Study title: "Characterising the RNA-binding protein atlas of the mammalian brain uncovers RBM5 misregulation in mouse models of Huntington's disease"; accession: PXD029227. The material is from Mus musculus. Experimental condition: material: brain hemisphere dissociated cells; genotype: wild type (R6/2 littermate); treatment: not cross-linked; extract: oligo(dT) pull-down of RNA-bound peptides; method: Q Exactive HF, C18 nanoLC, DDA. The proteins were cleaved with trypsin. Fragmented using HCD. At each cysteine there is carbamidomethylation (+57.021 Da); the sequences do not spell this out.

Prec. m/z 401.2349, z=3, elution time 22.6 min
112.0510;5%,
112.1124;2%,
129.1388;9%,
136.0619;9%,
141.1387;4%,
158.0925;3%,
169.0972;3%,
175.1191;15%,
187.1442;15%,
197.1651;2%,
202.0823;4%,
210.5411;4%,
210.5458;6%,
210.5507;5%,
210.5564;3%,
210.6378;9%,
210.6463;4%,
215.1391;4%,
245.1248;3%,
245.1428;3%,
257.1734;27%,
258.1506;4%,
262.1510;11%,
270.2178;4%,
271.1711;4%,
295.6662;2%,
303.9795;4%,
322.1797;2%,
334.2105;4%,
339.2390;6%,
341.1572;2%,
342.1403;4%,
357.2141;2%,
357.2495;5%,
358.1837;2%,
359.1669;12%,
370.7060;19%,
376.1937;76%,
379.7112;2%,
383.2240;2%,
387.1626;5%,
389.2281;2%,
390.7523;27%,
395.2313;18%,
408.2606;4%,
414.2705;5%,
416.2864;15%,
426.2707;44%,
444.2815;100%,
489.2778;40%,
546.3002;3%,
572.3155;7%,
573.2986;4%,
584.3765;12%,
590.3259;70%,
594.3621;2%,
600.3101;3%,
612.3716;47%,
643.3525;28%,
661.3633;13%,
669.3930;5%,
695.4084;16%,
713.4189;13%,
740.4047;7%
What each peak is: 175.1191 (y1), 376.1937 (y3), 489.2778 (y4), 245.1428 (y4^2+), 590.3259 (y5), 295.6662 (y5^2+), 612.3716 (b5), 713.4189 (b6), 357.2141 (b6^2+), 158.0925 (y1-17), 358.1837 (y3-18), 359.1669 (y3-17), 572.3155 (y5-18), 573.2986 (y5-17), 594.3621 (b5-18), 695.4084 (b6-18), 584.3765 (a5), 395.2313 (p-18^3+), 187.1442 (TI-28 internal), 202.0823 (SN internal), 215.1391 (TI internal)
Matches:
1. K(+27.99)VEKVTISNR (outside chance)
2. KVEK(+27.99)VTISNR (outside chance)
The peaks do not settle the modification site.
Neutral mass: 1200.683 Da